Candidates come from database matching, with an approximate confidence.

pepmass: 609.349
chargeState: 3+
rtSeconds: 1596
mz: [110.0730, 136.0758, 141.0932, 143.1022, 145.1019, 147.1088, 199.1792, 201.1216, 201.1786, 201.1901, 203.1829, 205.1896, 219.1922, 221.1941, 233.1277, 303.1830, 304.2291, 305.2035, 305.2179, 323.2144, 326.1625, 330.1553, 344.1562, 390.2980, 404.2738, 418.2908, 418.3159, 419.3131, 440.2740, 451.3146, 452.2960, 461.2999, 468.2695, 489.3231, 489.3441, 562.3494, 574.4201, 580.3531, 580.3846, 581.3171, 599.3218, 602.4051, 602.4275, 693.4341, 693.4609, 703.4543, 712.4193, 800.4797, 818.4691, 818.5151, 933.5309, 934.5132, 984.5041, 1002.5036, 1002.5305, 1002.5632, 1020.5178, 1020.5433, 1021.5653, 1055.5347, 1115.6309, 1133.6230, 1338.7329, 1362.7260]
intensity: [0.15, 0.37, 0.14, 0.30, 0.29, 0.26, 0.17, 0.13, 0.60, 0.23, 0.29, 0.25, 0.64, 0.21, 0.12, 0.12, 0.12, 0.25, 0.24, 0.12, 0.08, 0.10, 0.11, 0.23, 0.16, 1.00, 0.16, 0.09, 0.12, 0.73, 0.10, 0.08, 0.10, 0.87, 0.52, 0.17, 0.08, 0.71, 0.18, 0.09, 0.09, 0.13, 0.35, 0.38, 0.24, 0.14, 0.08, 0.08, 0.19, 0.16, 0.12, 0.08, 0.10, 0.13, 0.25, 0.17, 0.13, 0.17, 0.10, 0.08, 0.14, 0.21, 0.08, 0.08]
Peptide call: [iTRAQ8plex]-IALTDN[Deamidated]SIIEK[iTRAQ8plex]
Confidence: high
Formula: C67[13C]14H140N18[15N]2O26 | Calculated monoisotopic mass: 1825.0658 Da | Intensity explained: 38% | Backbone bonds with an ion: 10 of 10 | Order not fixed by the main ion series: none
Assignments: 390.30 [a1], 418.29 [b1], 451.31 [y1], 489.34 [b2], 562.35 [y2-H2O], 574.42 [a3], 580.35 [y2], 602.43 [b3], 693.43 [y3], 703.45 [b4], 800.48 [b5-H2O], 818.52 [b5], 933.53 [b6], 1002.53 [b7-H2O], 1020.54 [b7], 1115.63 [b8-H2O], 1133.62 [b8]

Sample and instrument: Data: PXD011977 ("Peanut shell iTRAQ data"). The sample comes from Arachis hypogaea. Sample conditions: run type: fraction series; material: shell; extract: high-pH reversed-phase peptide fraction; itraq channels: mixed treatment conditions. Proteolysis: trypsin. Spectra from TripleTOF 5600.